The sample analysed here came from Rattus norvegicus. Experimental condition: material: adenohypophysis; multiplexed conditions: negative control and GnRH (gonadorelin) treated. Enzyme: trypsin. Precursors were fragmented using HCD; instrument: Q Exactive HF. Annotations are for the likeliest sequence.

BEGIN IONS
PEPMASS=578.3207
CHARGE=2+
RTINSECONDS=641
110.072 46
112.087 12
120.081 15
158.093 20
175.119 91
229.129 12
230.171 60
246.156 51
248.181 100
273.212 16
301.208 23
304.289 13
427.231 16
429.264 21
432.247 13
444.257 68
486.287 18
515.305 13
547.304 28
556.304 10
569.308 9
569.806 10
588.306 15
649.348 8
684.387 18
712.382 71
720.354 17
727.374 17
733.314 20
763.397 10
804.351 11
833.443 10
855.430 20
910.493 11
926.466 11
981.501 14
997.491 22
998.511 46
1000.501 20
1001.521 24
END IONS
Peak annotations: [(175.119, "y1 +R"), (246.156, "y2 +A"), (444.257, "y4 +PT"), (727.374, "y7 +GPE"), (855.430, "y8 +Q"), (301.208, "b1 +[TMT6plex]-A"), (429.264, "b2 +Q"), (486.287, "b3 +G"), (712.382, "b5 +PE"), (158.093, "y1-NH3"), (229.129, "y2-NH3"), (427.231, "y4-NH3"), (273.212, "a1"), (684.387, "a5"), (569.806, "precursor-NH3 2+"), (112.087, "immonium R-NH3"), (230.171, "cleaved tag")]
Potential peptides: {"[TMT6plex]-AQGPEPTAR": "99%"}
Modified residues: a TMT 6/10/11-plex tag on the N-terminus; Chemical formula: C46[13C]4H83N14[15N]O16; Calculated mass: 1154.6247 Da; Error: +1.9 ppm; Backbone bonds with an ion: 6 of 8; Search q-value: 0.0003; Protein match: Codanin 1 (Cdan1, A0ABK0LK58); Position in protein: 1032-1040; Taxon: Rattus norvegicus; Measured neutral mass: 1154.627 Da; Residues the ladder does not order: P4-E5, P6-T7